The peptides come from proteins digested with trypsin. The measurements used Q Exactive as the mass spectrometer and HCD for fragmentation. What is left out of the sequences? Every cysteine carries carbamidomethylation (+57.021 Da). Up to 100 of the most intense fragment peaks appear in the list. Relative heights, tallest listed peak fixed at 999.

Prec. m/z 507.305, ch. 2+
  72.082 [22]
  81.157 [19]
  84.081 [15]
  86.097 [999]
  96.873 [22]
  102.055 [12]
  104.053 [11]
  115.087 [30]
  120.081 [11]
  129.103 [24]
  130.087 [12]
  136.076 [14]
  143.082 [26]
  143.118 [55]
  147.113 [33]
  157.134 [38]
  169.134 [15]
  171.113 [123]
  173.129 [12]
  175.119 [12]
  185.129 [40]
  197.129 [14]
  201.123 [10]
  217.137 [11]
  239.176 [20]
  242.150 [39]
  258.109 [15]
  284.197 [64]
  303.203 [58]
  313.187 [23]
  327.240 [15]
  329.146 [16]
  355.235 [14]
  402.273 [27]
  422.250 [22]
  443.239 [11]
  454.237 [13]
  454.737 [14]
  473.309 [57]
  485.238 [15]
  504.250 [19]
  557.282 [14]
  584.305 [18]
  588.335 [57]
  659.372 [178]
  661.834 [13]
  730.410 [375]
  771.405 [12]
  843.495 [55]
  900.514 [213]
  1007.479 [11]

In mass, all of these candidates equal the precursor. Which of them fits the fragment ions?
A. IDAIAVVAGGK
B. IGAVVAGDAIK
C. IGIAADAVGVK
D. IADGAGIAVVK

The answer is C. The number of matched b and y ions is 2 for A, 6 for B, 13 for C and 4 for D.

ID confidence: 0.99
Ions assigned: 147.113 is y1 | 303.203 is y3 | 402.273 is y4 | 473.309 is y5 | 588.335 is y6 | 659.372 is y7 | 730.410 is y8 | 843.495 is y9 | 422.250 is y9(2+) | 900.514 is y10 | 171.113 is b2 | 284.197 is b3 | 355.235 is b4 | 129.103 is y1-18 | 130.087 is y1-17 | 143.118 is a2 | 327.240 is a4 | 115.087 is internal AA-28 | 143.082 is internal AA | 157.134 is internal IA-28 | 185.129 is internal IA | 242.150 is internal GIA | 258.109 is internal AAD | 313.187 is internal GIAA | 329.146 is internal AADA | 72.082 is immonium V | 84.081 is immonium K-17 | 86.097 is immonium L/I